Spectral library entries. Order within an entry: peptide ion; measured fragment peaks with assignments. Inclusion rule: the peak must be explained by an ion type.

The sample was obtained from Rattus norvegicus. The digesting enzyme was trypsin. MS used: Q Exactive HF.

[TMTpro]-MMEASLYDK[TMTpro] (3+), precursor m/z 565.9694
136.076 95 imm Y
173.128 9 int(SL-CO)
201.123 2 int(SL)
251.102 5 int(YD-CO)
261.090 4 int(ME)
279.097 3 int(YD)
305.214 12 whole tag
408.260 4 a1
436.255 41 b1
451.320 68 y1
539.301 4 a2
548.337 4 y2-H2O
668.343 9 a3
696.338 89 b3
711.400 3 y3-H2O
729.410 72 y3
739.380 6 a4
767.375 56 b4
826.412 13 a5
836.396 100 b5-H2O
842.495 6 y4
854.407 80 b5
929.527 2 y5
939.496 6 a6
949.481 12 b6-H2O
967.491 11 b6
ID confidence: 99%

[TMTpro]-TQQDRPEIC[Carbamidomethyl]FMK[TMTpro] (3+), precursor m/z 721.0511
305.214 4 whole tag
406.262 3 b1
451.320 8 y1
534.321 2 b2
582.360 5 y2
662.379 2 b3
729.429 5 y3
777.407 9 b4
889.459 6 y4
905.512 2 a5
916.480 6 b5-NH3
933.507 5 b5
1142.576 3 b7-NH3
1159.603 6 b7
1228.631 10 y7
1272.689 2 b8
1384.740 12 y8
1404.726 2 a9
1432.718 4 b9
1551.790 3 a10
1579.787 6 b10
1682.828 5 a11
1710.826 7 b11
1755.885 3 y11
2161.138 100 p
ID confidence: 99%